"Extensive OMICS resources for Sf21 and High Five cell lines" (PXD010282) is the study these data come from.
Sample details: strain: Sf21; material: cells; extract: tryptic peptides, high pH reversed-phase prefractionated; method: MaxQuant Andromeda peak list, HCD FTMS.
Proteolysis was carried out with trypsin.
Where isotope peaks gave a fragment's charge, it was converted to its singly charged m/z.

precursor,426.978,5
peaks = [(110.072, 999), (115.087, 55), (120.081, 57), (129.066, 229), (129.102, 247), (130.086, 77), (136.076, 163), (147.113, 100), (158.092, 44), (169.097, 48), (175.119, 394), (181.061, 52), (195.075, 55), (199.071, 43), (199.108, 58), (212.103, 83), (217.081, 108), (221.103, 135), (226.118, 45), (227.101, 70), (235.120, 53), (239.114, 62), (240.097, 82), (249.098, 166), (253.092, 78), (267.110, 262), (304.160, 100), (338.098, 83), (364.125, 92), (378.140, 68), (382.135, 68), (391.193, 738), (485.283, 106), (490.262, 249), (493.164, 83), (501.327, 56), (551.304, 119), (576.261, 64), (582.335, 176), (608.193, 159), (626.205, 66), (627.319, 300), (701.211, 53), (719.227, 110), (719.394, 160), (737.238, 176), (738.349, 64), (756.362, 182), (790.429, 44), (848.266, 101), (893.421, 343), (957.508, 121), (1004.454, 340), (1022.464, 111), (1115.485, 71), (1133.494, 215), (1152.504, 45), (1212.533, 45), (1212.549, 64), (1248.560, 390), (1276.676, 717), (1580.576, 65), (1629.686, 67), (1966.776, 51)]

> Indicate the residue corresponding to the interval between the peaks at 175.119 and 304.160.
The two peaks differ by 129.041; this matches glutamate (E), residue mass 129.043.

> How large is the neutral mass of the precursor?
2129.854 Da, i.e. (m/z − 1.00728) × 5.

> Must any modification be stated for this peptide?
No, there is none to report.

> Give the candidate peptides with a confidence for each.
EQDEHDEPEEHEHVSER
Match confidence: very high, 99%

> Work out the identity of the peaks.
110.072 Imm-H
391.193 y3
175.119 y1
1248.560 y10
893.421 y7
1004.454 y8-H2O
627.319 y5
267.110 int. EH
490.262 y4
1133.494 y9-H2O
756.362 y6
737.238 b6-NH3
249.098 int. EH-H2O
1022.464 y8
217.081 int. SE
304.160 y2
364.125 int. DEH-H2O
240.097 b2-H2O
253.092 int. HD
227.101 int. EP
382.135 int. DEH
1629.686 y13
738.349 y6-H2O
576.261 y9^2
239.114 int. EH-CO
199.108 int. EP-CO
158.092 y1-NH3
199.071 int. SE-H2O

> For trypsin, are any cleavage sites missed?
No site was missed.

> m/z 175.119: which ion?
m/z 175.119 is due to y1, that is, the last residue (R), charge 1+.

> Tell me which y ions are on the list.
y1, y2, y3, y4, y5, y6, y7, y8, y9, y10 and y13.